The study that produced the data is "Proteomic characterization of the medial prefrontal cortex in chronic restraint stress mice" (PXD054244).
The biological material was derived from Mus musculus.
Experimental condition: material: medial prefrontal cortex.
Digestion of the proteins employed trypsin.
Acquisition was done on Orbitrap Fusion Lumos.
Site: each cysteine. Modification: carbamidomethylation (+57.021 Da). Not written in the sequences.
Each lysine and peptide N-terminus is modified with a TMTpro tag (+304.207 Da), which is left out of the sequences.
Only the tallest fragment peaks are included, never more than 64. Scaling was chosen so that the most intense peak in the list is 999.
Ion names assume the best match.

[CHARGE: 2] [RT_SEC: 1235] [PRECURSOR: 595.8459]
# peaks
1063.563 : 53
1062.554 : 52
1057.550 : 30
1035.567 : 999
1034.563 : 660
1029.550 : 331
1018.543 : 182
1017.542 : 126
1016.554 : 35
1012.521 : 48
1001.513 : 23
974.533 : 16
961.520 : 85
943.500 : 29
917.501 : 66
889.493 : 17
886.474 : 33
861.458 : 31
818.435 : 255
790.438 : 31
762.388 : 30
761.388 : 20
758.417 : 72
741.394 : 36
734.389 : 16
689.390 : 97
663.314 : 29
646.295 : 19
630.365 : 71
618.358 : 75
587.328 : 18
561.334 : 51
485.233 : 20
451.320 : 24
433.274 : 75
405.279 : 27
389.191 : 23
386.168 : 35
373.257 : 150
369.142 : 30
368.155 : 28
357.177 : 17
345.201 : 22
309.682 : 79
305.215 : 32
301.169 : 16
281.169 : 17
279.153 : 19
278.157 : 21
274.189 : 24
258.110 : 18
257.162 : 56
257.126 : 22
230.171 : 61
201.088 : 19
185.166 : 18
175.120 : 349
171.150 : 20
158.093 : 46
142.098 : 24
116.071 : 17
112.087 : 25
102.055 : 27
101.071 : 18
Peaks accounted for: {"175.120": "y1", "274.189": "y2", "373.257": "y3", "630.365": "y6", "758.417": "y7", "433.274": "b1", "561.334": "b2", "618.358": "b3", "689.390": "b4", "818.435": "b5", "917.501": "b6", "158.093": "y1-NH3", "257.162": "y2-NH3", "741.394": "y7-NH3", "405.279": "a1", "790.438": "a5", "587.328": "precursor-NH3²⁺", "257.126": "QGA internal", "258.110": "GAE internal", "357.177": "GAEV internal", "386.168": "QGAE internal", "101.071": "immonium Q", "102.055": "immonium E", "112.087": "immonium R-NH3", "305.215": "cleaved tag"}
Possible identities:
1. QQGAEVVR [0.99]
Calculated monoisotopic mass: 1189.6740 Da
Share of listed intensity explained: 34%
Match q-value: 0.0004
Protein match: NmrA-like family domain-containing protein 1 (Nmral1, Q8K2T1)
Taxon: Mus musculus
Residues whose order the peaks leave open: none